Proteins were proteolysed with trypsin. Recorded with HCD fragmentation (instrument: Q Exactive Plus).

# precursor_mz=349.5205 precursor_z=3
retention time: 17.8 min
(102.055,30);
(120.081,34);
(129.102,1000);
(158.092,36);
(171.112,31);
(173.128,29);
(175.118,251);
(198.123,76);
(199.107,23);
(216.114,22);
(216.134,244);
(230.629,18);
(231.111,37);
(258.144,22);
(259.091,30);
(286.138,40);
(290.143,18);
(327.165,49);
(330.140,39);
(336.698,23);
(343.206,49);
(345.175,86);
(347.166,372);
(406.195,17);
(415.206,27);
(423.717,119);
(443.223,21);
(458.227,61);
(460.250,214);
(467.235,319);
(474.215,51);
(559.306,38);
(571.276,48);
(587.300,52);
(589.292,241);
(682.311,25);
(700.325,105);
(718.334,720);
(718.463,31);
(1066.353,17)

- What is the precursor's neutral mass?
  It comes to 1045.540 Da, via (m/z − 1.00728) × 3.

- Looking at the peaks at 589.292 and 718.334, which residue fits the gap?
  gap=129.042; residue=glutamate (E); residue mass=129.043

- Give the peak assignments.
  * 175.12 = y1
* 290.14 = y2
* 347.17 = y3
* 460.25 = y4
* 230.63 = y4++
* 589.29 = y5
* 718.33 = y6
* 423.72 = y7++
* 467.24 = y8++
* 587.30 = b5
* 158.09 = y1-NH3
* 330.14 = y3-NH3
* 443.22 = y4-NH3
* 571.28 = y5-H2O
* 700.33 = y6-H2O
* 415.21 = y7-NH3++
* 458.23 = y8-H2O++
* 173.13 = a2
* 559.31 = a5
* 171.11 = int. IG
* 198.12 = int. SK-H2O
* 216.13 = int. SK
* 258.14 = int. KE
* 259.09 = int. EE
* 286.14 = int. IGD
* 327.17 = int. SKE-H2O
* 345.18 = int. SKE
* 474.22 = int. SKEE
* 102.06 = immonium E

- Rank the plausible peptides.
  ISKEEIGDR (confidence 99%)

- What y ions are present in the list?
  y1, y2, y3, y4, y5, y6, y7 and y8.

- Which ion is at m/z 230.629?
  The peak at m/z 230.629 belongs to y4++, i.e. the last 4 residues (IGDR), charge 2+.

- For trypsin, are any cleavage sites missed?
  1 found, after K3.